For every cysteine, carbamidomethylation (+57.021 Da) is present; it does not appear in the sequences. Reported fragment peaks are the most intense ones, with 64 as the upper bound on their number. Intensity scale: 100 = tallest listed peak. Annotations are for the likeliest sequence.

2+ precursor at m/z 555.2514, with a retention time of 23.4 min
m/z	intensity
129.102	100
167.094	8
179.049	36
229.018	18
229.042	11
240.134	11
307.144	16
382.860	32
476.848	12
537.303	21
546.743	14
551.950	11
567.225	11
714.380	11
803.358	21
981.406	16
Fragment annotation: 179.049 y1 +C | 307.144 y2 +K | 567.225 y4 +ME | 981.406 y8 | 803.358 b7 | 546.743 precursor-NH3 2+
What it could be:
- KDGLEMEKC | 0.99
PTMs: only the fixed ones; Formula: C44H76N12O17S2; Error: -0.9 ppm; Explained intensity: 33%; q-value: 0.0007; Neutral mass: 1108.488 Da; Order taken from the database: D2-E5, M6-E7

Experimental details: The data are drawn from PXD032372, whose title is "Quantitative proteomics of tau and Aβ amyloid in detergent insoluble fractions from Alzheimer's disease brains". Species sampled: Homo sapiens. Proteins were subjected to digestion with Lys-N. Spectra from Orbitrap Eclipse, fragmentation method HCD.